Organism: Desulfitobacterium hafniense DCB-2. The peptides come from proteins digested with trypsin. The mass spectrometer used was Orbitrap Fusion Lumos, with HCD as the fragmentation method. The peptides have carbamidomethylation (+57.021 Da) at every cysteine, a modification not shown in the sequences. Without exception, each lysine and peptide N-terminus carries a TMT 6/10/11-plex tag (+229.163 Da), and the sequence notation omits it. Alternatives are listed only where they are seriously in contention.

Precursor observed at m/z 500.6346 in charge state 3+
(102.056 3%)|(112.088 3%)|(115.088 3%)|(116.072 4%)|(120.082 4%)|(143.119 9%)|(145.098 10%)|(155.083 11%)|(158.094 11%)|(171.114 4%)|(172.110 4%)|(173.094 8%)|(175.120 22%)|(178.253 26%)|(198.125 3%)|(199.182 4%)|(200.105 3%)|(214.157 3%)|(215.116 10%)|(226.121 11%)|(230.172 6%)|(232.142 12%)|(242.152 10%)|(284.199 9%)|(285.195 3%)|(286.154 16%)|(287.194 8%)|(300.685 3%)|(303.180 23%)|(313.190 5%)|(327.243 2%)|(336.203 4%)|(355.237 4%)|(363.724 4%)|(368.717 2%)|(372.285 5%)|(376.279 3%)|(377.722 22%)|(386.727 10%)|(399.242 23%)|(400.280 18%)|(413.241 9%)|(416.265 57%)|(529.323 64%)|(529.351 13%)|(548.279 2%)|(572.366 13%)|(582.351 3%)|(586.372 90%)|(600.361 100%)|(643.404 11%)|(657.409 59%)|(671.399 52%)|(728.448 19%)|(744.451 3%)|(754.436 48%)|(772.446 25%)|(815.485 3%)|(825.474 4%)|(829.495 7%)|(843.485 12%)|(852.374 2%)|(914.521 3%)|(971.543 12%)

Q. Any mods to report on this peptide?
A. No modifications to list.

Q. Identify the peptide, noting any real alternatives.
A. GIEAATAAGIIAGR (99%)

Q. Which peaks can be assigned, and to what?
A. 102.056 immonium E, 112.088 immonium R-NH3, 143.119 int. GI-CO, 145.098 int. AT-CO, 155.083 int. AT-H2O, 158.094 y1-NH3, 171.114 int. GI, 173.094 int. AT, 175.120 y1, 200.105 int. AAG, 215.116 y2-NH3, 230.172 cleaved tag, 232.142 y2, 242.152 int. AGI, 284.199 int. GII, 286.154 y3-NH3, 287.194 b1, 303.180 y3, 313.190 int. AAGI, 355.237 int. AGII, 372.285 a2, 399.242 y4-NH3, 400.280 b2, 416.265 y4, 529.323 b3, 529.351 y5, 572.366 a4, 582.351 b4-H2O, 586.372 y6, 600.361 b4, 643.404 a5, 657.409 y7, 671.399 b5, 728.448 y8, 744.451 a6, 754.436 b6-H2O, 772.446 b6, 815.485 a7, 825.474 b7-H2O, 829.495 y9, 843.485 b7, 914.521 b8, 971.543 b9

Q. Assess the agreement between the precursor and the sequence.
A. The calculated value is m/z 500.6296, and the resulting error is +9.9 ppm.

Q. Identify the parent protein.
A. UPF0597 protein DSY1109 (DSY1109, Q24YJ4), residues 76 to 89.

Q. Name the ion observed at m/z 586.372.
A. mz=586.372; ion=y6; description=the last 6 residues (GIIAGR), charge 1+

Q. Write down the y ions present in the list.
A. y1, y2, y3, y4, y5, y6, y7, y8 and y9.